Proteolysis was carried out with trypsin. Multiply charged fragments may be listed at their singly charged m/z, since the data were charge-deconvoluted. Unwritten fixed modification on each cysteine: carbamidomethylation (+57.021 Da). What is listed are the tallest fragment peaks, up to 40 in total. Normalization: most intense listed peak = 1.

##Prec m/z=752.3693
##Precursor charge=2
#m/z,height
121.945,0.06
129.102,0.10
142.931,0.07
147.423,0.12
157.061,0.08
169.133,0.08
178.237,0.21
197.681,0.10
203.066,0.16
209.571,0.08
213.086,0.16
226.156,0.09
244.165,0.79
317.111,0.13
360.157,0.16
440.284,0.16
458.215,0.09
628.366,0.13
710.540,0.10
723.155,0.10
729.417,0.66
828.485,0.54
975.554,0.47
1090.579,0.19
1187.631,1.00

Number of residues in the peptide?
Number of residues: 14.

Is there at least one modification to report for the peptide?
No modifications to list.

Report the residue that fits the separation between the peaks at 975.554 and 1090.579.
The distance between the peaks is 115.025, which fits the residue mass of aspartate (D), 115.027.

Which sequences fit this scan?
* SDNPDFVTSTPVPK	confident

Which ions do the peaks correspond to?
244.165,y2
440.284,y4
628.366,y6
729.417,y7
828.485,y8
975.554,y9
1090.579,y10
1187.631,y11
203.066,b2
317.111,b3
129.102,y1-H2O
226.156,y2-H2O
213.086,PD internal
360.157,PDF internal